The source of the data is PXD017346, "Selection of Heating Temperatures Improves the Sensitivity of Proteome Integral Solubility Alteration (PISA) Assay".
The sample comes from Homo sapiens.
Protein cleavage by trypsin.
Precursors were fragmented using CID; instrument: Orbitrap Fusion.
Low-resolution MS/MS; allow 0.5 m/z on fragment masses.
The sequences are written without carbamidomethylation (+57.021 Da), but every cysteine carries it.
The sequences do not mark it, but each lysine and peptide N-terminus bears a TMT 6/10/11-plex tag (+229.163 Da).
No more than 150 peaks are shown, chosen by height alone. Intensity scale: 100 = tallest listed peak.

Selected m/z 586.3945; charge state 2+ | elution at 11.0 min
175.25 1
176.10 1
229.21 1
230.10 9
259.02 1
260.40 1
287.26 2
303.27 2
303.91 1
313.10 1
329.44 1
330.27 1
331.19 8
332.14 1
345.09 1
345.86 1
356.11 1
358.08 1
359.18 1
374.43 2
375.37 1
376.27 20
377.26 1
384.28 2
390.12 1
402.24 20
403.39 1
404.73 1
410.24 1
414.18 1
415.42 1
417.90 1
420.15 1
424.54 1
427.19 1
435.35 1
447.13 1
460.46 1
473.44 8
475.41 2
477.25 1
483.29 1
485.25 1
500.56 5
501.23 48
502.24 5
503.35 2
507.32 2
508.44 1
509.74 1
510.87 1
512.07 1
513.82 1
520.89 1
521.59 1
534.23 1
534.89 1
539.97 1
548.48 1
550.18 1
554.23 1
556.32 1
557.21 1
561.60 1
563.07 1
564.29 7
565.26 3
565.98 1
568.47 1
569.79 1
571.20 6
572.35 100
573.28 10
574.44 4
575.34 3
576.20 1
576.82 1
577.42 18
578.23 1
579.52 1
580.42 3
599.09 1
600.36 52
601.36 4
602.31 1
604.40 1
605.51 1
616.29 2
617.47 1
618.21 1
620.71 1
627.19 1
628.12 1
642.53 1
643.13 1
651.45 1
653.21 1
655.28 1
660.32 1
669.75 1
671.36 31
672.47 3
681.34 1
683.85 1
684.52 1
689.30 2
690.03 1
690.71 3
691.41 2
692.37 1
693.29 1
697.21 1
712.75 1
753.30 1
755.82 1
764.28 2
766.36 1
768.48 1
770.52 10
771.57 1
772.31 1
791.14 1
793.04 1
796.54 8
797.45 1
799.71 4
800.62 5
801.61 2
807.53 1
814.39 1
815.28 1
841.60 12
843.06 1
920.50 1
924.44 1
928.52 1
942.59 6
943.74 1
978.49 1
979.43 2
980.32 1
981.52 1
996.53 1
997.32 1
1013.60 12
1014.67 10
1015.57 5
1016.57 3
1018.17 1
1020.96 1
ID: TAVVPVK
Conf.: tentative, 45%
Other candidates: TVAVPVK (speculative, 30%); none of these (speculative, 25%)
The peaks leave doubt about the order of one residue pair.
Precursor neutral mass: 1170.774 Da
Peak assignments (first sequence):
a(1)	303.27
b(1)	331.19
y(1)	376.27
y(1) isotope	377.26
b(2)	402.24
b(2) isotope	403.39
a(3)	473.44
b(3)	501.23
b(3) isotope	502.24
y(3)	572.35
y(3) isotope	573.28
precursor-18(2+)	577.42
b(4)	600.36
b(4) isotope	601.36
y(4)	671.36
y(4) isotope	672.47
y(5)	770.52
y(5) isotope	771.57
b(6)	796.54
b(6) isotope	797.45
y(6)	841.60